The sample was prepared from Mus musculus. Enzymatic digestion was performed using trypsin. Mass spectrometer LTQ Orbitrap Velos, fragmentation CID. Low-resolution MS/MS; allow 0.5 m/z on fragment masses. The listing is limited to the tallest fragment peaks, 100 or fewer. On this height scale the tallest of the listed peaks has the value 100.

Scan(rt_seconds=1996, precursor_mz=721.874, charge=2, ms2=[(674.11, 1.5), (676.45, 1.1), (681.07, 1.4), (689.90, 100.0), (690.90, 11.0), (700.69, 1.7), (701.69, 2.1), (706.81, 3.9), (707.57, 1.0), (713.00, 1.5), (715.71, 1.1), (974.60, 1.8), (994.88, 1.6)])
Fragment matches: no assignments
Peptide: [+229.1629]-EMATQLAFM[+15.9949]R, weak, 50%; or [+229.1629]-EM[+15.9949]ATQLAFMR, very weak, 10%
Localization is not certain.
Neutral mass: 1441.733 Da